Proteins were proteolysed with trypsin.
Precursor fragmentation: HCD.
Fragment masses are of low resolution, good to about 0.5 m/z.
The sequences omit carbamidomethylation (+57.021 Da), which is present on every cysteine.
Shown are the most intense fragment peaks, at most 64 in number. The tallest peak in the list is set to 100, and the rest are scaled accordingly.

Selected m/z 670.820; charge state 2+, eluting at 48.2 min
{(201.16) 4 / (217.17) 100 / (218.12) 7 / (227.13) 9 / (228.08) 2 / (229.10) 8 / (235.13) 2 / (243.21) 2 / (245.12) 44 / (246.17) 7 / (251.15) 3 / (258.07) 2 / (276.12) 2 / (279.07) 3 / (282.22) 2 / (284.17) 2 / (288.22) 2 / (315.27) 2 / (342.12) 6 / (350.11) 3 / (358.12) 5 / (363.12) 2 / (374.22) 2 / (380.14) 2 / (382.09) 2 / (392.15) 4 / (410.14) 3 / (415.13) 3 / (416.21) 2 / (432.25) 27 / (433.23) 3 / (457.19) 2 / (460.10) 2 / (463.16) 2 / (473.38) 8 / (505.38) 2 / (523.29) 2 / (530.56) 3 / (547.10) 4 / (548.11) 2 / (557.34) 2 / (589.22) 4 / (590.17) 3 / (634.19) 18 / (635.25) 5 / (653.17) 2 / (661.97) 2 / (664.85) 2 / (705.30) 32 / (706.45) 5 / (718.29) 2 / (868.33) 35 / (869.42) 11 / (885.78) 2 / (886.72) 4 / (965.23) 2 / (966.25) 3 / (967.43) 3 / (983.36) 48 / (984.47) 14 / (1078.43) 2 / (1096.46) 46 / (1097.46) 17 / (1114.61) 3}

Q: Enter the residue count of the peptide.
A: Length: 11 residues.

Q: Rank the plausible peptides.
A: MLLDYASDWAR
Posterior probability: 99%

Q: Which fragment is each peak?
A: {"a2": 217.17, "b2-H2O": 227.13, "y2-NH3": 229.10, "b2": 245.12, "b3": 358.12, "y3-NH3": 415.13, "y3": 432.25, "y3 isotope": 433.23, "y4": 547.10, "y4 isotope": 548.11, "y5": 634.19, "y5 isotope": 635.25, "y6": 705.30, "y6 isotope": 706.45, "y7": 868.33, "y7 isotope": 869.42, "y8": 983.36, "y8 isotope": 984.47, "y9": 1096.46, "y9 isotope": 1097.46}

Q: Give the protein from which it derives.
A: Uncharacterized N-acetyltransferase YhdJ (yhdJ, O07579), residues 93 to 103.

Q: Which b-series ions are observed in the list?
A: b2 and b3.